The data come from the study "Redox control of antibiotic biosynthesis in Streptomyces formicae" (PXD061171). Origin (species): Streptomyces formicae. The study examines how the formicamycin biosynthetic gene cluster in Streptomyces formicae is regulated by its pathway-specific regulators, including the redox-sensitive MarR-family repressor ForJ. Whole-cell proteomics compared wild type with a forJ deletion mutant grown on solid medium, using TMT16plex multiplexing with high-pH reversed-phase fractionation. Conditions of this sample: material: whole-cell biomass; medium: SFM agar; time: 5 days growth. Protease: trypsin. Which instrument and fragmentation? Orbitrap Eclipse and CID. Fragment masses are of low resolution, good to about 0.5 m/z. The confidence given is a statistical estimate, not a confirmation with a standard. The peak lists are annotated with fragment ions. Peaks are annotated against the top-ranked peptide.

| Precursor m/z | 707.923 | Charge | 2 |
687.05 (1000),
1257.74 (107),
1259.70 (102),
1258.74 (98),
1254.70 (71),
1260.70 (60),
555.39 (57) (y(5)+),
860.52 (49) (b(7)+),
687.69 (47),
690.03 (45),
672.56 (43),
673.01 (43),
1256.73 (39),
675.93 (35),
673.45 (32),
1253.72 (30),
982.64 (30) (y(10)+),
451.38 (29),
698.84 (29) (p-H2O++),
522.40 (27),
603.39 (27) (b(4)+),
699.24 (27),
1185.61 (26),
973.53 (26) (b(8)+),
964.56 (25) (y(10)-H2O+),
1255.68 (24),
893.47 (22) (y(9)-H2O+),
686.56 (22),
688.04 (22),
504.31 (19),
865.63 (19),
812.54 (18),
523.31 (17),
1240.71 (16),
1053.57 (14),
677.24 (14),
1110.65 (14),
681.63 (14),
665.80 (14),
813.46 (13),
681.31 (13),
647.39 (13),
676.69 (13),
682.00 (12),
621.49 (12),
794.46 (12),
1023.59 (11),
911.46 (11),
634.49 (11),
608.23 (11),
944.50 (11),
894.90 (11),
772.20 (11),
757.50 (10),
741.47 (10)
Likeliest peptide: (+304.21)-GAAVAGELPVAR (confidence 90%)
Chemical formula: C56[13C]7H108N16[15N]2O18 | Matched intensity: 10% | Observed mass: 1413.831 Da | Residues whose order the peaks leave open: G1-A2, A3-V4, A5-E7, P9-R12